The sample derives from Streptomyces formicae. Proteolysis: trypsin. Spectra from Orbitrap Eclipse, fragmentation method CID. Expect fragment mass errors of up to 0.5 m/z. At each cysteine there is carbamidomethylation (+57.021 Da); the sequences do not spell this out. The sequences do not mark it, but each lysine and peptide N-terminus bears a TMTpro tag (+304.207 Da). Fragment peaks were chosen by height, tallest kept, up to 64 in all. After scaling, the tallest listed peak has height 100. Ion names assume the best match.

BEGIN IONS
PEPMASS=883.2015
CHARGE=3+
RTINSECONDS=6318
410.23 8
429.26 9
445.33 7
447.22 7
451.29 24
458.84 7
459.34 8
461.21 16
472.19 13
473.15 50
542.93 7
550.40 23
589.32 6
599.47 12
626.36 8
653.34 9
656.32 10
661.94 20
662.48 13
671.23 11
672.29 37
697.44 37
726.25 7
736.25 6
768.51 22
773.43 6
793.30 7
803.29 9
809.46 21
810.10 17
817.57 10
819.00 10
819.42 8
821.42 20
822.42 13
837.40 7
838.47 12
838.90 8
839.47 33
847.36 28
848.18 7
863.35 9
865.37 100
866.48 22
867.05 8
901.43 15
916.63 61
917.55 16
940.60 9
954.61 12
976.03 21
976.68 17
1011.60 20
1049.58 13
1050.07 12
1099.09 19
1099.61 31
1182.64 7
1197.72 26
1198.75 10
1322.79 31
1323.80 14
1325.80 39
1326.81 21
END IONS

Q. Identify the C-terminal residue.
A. The residue is lysine (K).

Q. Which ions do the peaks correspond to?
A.
* 451.29 = y1 +K
* 550.40 = y2 +V
* 697.44 = y3 +F
* 768.51 = y4 +A
* 954.61 = y5 +W
* 1011.60 = y6 +G
* 1322.79 = y9 +PLT
* 661.94 = y9^2
* 726.25 = y10^2 +Q
* 817.57 = b5
* 916.63 = b6 +V
* 458.84 = b6^2
* 542.93 = b8^2 +PA
* 1197.72 = b9 +I
* 599.47 = b9^2
* 1325.80 = b10 +Q
* 819.00 = b13^2 +PLT
* 940.60 = b15^2 +GW
* 976.03 = b16^2 +A
* 1049.58 = b17^2 +F
* 1099.61 = b18^2 +V
* 773.43 = y11-18^2
* 810.10 = b13-18^2
* 838.47 = b14-18^2
* 917.55 = b6 13C
* 1198.75 = b9 13C
* 1323.80 = y9 13C
* 1326.81 = b10 13C

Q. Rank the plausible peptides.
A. VLTAQVPAIQPLTGWAFVK
Confidence: 0.99
Next best: none

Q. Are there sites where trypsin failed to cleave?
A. No, none.

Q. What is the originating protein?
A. DUF2267 domain-containing protein (KY5_7555, A0A291QM81), residues 72 to 90.

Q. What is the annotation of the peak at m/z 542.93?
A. The ion b8^2 gives the peak at m/z 542.93; it corresponds to the first 8 residues (VLTAQVPA), charge 2+.

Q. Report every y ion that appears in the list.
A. y1, y2, y3, y4, y5, y6, y9 and y10.